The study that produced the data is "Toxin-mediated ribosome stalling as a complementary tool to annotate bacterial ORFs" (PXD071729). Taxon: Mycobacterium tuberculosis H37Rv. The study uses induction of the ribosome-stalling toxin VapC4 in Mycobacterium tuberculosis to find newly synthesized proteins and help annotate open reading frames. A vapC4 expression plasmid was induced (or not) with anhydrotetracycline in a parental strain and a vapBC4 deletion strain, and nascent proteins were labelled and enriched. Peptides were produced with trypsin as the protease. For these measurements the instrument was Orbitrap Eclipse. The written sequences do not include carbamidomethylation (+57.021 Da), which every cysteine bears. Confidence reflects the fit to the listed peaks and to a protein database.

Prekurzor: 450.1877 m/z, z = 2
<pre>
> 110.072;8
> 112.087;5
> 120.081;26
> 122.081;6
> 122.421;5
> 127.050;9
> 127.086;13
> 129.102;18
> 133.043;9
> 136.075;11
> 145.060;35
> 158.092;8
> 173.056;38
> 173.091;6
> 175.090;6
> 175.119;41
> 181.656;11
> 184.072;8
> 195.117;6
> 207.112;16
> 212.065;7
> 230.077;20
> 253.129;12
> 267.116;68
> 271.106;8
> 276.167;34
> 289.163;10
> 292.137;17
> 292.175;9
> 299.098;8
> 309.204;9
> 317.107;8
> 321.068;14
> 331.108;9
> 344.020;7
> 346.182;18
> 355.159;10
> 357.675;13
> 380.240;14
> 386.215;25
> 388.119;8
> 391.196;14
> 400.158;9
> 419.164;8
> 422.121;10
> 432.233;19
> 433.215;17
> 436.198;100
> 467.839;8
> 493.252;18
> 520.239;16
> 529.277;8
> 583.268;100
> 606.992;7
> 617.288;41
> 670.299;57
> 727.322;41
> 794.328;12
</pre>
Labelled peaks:
175.119 → y1
276.167 → y2
436.198 → y3
583.268 → y4
292.137 → y4²⁺
670.299 → y5
727.322 → y6
173.056 → b2
230.077 → b3
317.107 → b4
158.092 → y1-NH3
355.159 → y6-H2O²⁺
212.065 → b3-H2O
299.098 → b4-H2O
145.060 → a2
112.087 → Imm-R-NH3
120.081 → Imm-F
133.043 → Imm-C(cam)
Assignment: DGGSFCTR (confident)
Formula: C35H54N12O14S; Monoisotopic mass: 898.3603 Da; Precursor mass error: +0.6 ppm; Matched intensity: 51%; Cleavages seen: 6 of 7; Source protein: Probable acyl-CoA thioesterase II TesB2 (TEII) (tesB2, I6X4S7); Residues: 81-88; Taxon: Mycobacterium tuberculosis; Order not shown by the fragments: D1-G2